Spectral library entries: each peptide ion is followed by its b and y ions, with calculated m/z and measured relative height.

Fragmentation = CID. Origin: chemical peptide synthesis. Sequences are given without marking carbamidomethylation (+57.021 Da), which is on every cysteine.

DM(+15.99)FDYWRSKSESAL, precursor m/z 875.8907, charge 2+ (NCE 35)
263.070	50	b2
410.138	70	b3
419.214	10	y4
506.246	60	y5
525.165	140	b4
559.224	10	b8(2+)
613.812	220	y10(2+)
623.271	20	b9(2+)
634.341	70	y6
666.788	80	b10(2+)
671.325	70	y11(2+)
688.228	100	b5
721.373	150	y7
731.309	250	b11(2+)
744.859	250	y12(2+)
774.825	120	b12(2+)
810.343	370	b13(2+)
818.377	999	y13(2+)
1030.409	220	b7
1063.553	210	y9
1117.441	80	b8
1226.616	330	y10
1245.536	300	b9
1332.568	40	b10
1341.643	80	y11
1461.610	30	b11
1488.712	60	y12

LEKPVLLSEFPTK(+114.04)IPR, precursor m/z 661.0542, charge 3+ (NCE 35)
234.644	10	b4(2+)
243.134	30	b2
272.172	110	y2
284.179	20	b5(2+)
314.200	20	y4(2+)
340.721	20	b6(2+)
371.229	20	b3
385.256	130	y3
397.263	60	b7(2+)
413.251	619	y6(2+)
440.779	30	b8(2+)
468.282	10	b4
486.785	360	y7(2+)
505.300	100	b9(2+)
551.306	40	y8(2+)
567.350	60	b5
578.834	200	b10(2+)
594.822	170	y9(2+)
627.394	130	y4
677.884	20	b12(2+)
680.434	90	b6
707.906	50	y11(2+)
728.441	120	y5
757.440	20	y12(2+)
793.518	130	b7
798.953	90	b13(2+)
805.967	340	y13(2+)
825.494	999	y6
855.495	130	b14(2+)
870.014	180	y14(2+)
880.550	40	b8
904.022	50	b15(2+)
934.536	80	y15(2+)
972.562	90	y7
1009.593	200	b9
1101.605	20	y8
1156.661	180	b10
1188.637	30	y9

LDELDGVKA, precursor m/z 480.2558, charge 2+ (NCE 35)
218.150	150	y2
229.118	140	b2
317.218	20	y3
358.161	60	b3
366.200	10	y7(2+)
374.240	90	y4
423.714	90	y8(2+)
435.732	799	b8(2+)
471.245	999	b4
489.267	60	y5
586.272	50	b5
602.351	80	y6
731.393	230	y7
742.362	470	b7
846.420	80	y8
870.457	60	b8

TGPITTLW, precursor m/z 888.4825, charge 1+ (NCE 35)
318.181	31	y2
369.213	78	b4
470.261	62	b5
520.277	109	y4
571.309	203	b6
684.393	999	b7
730.413	140	y6
787.435	16	y7